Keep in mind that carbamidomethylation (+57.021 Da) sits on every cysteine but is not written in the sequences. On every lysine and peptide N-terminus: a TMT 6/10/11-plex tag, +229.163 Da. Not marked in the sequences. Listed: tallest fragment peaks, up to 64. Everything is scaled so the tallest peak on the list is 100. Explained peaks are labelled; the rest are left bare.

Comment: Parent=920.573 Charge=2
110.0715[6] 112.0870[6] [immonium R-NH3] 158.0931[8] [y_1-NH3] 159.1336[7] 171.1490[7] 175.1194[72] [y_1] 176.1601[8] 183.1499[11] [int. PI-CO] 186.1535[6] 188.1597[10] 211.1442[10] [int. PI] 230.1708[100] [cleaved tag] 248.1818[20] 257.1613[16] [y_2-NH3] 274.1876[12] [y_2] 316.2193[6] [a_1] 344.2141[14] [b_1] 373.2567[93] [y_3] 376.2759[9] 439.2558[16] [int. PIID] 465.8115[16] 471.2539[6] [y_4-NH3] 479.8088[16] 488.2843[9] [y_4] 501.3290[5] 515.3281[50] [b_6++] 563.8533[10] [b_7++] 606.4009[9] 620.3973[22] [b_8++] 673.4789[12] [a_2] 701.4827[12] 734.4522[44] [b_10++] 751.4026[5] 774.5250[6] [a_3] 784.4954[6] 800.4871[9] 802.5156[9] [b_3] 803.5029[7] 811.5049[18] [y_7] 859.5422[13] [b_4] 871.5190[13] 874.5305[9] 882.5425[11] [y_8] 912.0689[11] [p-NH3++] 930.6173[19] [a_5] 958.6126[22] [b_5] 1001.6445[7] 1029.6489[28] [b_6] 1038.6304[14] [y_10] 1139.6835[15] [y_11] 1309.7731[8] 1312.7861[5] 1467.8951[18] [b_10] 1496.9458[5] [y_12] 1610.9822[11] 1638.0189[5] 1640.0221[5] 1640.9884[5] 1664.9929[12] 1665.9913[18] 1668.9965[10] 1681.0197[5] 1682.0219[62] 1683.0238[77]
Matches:
#1 NKTGVAPIIDVVR 99%
Modifications: only the fixed ones | Formula: C77[13C]8H148N20[15N]2O22 | Calculated monoisotopic mass: 1839.1348 Da | Intensity explained: 63% | Bond coverage: 12 of 12 | Species: Mus musculus | Stretches of unproven order: none

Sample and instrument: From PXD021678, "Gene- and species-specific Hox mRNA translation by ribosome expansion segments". Sampled organism(s): Mus musculus. Experimental condition: strain: C3H/10T1/2; material: cell lysate; extract: 4xS1m aptamer RNA pulldown, RNase A eluate. Digest: trypsin. Mass spectrometer: LTQ Orbitrap Elite. Fragmentation method: HCD.